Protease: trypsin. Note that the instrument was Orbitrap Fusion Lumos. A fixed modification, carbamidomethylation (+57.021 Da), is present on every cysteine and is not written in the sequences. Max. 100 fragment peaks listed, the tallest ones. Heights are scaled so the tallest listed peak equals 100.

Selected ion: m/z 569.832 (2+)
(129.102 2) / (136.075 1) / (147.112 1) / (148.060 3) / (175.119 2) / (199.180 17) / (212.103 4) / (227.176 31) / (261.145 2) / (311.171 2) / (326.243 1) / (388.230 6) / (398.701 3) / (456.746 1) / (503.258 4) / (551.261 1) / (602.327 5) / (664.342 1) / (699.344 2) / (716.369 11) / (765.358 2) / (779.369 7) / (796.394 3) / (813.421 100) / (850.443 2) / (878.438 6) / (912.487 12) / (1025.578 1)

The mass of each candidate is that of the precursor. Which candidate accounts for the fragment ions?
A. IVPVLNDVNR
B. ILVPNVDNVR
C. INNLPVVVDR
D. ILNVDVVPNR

B, ILVPNVDNVR.

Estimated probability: 99%
Peaks accounted for:
m/z 175.119: y1
m/z 199.180: a2
m/z 212.103: PN internal
m/z 227.176: b2
m/z 311.171: VPN internal
m/z 326.243: b3
m/z 388.230: y3
m/z 398.701: y7-NH3++
m/z 456.746: y8++
m/z 503.258: y4
m/z 602.327: y5
m/z 699.344: y6-NH3
m/z 716.369: y6
m/z 796.394: y7-NH3
m/z 813.421: y7
m/z 912.487: y8
m/z 1025.578: y9